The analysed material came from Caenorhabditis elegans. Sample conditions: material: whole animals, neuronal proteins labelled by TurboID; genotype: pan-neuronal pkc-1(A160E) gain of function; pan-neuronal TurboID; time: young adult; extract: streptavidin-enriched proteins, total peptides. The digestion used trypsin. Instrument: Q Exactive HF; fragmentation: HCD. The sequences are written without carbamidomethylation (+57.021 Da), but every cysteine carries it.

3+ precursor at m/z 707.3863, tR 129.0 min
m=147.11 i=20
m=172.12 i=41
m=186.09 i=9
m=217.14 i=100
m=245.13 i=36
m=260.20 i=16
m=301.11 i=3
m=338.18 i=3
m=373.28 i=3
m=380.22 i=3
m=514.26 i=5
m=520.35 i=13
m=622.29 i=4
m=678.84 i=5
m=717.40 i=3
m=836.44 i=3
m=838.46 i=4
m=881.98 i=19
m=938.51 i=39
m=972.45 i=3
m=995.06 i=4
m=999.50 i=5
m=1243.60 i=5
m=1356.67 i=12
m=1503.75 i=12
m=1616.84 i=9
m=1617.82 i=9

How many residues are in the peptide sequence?
18 amino acid residues.

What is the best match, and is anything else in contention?
MIISNQAITREDLDFLIK [confident, 99%]

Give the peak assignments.
y1 +K	147.11
y2 +I	260.20
y3 +L	373.28
y4 +F	520.35
y12^2+	717.40
y14^2+ +NQ	838.46
y15^2+ +S	881.98
y16^2+ +I	938.51
y17^2+ +I	995.06
b2 +MI	245.13
a2	217.14
internal REDL	514.26

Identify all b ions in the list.
b2.

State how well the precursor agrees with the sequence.
That is an error of +1.1 ppm, since the calculated m/z is 707.3855.